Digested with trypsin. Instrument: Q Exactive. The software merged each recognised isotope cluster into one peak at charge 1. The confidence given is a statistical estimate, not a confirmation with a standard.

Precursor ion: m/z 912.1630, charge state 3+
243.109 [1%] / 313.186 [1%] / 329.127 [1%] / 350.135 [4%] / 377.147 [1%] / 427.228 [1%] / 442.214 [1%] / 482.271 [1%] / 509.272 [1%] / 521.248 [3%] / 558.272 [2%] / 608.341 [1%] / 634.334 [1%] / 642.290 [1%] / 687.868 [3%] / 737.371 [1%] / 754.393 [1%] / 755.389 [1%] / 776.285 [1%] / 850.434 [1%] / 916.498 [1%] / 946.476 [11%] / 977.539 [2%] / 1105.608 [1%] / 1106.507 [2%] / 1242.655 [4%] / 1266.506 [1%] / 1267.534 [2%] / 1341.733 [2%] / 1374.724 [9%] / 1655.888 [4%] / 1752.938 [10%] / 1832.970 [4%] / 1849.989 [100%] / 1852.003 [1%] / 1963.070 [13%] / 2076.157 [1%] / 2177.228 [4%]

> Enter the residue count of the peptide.
Length: 25 residues.

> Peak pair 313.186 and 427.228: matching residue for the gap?
The match is asparagine (N): gap 114.042, residue mass 114.043.

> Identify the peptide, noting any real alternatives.
ALQNMTIIPPGSGIVHQVNLEYLAR (99%)

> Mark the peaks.
  1849.989 y17
  1963.070 y18
  1752.938 y16
  1655.888 y15
  1832.970 y17-NH3
  1242.655 y10
  558.272 b5
  1341.733 y11
  977.539 y8
  916.498 y17-H2O(2+)
  243.109 internal-QN
  509.272 internal-PPGSGI
  2076.157 y19
  642.290 b6-NH3
  1105.608 y9
  427.228 b4
  313.186 b3
  754.393 b7-H2O

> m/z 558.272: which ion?
The peak at m/z 558.272 is b5: the first 5 residues (ALQNM), charge 1+.

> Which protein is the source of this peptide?
Cytoplasmic aconitate hydratase (NEMVEDRAFT_v1g93721, A7RU37), residues 136 to 160.

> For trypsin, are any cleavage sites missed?
None present.